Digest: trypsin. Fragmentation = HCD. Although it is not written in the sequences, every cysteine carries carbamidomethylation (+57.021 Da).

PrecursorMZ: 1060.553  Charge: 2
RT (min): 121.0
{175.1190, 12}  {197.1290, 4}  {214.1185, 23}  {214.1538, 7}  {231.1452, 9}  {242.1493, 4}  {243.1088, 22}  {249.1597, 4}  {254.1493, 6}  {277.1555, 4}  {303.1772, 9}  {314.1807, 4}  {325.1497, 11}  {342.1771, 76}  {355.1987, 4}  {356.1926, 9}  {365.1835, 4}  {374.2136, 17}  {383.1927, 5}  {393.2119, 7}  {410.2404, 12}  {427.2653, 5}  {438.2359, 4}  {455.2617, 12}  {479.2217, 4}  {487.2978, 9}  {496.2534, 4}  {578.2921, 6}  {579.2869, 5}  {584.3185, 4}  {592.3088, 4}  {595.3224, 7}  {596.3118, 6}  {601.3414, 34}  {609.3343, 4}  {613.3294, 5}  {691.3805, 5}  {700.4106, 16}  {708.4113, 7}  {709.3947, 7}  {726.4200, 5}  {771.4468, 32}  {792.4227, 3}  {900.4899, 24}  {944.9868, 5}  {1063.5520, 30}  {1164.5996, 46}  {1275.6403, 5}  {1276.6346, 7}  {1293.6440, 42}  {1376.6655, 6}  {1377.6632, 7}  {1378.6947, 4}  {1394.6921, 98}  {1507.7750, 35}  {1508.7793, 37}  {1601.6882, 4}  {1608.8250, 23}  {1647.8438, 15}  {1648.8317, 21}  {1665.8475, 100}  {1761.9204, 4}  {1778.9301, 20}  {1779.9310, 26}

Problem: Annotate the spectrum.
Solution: 175.1190 y1, 303.1772 y2, 374.2136 y3, 487.2978 y4, 601.3414 y5, 700.4106 y6, 771.4468 y7, 900.4899 y8, 1063.5520 y9, 1164.5996 y10, 1293.6440 y11, 1394.6921 y12, 1507.7750 y13, 1608.8250 y14, 1665.8475 y15, 1778.9301 y16, 214.1185 b2, 342.1771 b3, 455.2617 b4, 613.3294 b6, 726.4200 b7, 584.3185 y5-NH3, 1275.6403 y11-H2O, 1377.6632 y12-NH3, 1647.8438 y15-H2O, 1648.8317 y15-NH3, 944.9868 y17-H2O(2+), 325.1497 b3-NH3, 438.2359 b4-NH3, 595.3224 b6-H2O, 709.3947 b7-NH3, 314.1807 a3, 427.2653 a4, 214.1538 internal QI-CO, 242.1493 internal QI, 243.1088 internal NQ, 356.1926 internal NQI, 1276.6346 y11-H2O 13C, 1508.7793 y13 13C, 1779.9310 y16 13C

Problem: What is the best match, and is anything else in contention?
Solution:
1. VNQIGTLTETYEAVNLAQR [confident, 99%]

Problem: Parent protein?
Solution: Enolase (eno, Q6MPQ2, Bdellovibrio bacteriovorus), residues 336 to 354.

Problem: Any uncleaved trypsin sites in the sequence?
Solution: None present.

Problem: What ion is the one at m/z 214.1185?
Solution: For m/z 214.1185, the assignment is b2: the first 2 residues (VN), charge 1+.

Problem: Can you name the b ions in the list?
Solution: b2, b3, b4, b6 and b7.